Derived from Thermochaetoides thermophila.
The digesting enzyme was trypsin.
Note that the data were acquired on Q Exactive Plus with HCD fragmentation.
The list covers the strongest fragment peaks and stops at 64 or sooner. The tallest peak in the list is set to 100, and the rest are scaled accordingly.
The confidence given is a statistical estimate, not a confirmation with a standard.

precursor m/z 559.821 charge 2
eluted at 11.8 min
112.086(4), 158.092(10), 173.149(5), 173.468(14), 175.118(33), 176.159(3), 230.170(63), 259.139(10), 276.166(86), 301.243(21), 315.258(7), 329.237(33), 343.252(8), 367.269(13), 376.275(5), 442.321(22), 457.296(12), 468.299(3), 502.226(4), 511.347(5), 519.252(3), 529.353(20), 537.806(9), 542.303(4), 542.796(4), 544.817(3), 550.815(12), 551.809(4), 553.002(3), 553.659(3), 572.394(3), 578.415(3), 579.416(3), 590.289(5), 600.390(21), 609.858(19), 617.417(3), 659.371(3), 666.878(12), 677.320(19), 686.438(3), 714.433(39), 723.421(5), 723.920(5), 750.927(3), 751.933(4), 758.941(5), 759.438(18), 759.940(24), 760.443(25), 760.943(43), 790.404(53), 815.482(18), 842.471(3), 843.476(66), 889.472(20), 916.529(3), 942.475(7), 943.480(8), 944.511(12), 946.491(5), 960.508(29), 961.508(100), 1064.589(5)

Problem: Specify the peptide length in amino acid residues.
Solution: Its length is 8 residues.

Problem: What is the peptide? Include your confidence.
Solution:
1. [+229.1629]-VLSANETR (confident)

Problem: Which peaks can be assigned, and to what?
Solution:
- 112.09: imm(R-NH3)
- 158.09: y1-NH3
- 175.12: y1
- 230.17: intact tag
- 259.14: y2-NH3
- 276.17: y2
- 301.24: a1
- 329.24: b1
- 442.32: b2
- 502.23: y4-NH3
- 511.35: b3-H2O
- 519.25: y4
- 529.35: b3
- 550.82: p-H2O(2+)
- 572.39: a4
- 590.29: y5
- 600.39: b4
- 677.32: y6
- 686.44: a5
- 714.43: b5
- 790.40: y7
- 815.48: a6
- 843.48: b6

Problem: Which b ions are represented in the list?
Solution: b1, b2, b3, b4, b5 and b6.

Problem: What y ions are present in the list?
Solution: y1, y2, y4, y5, y6 and y7.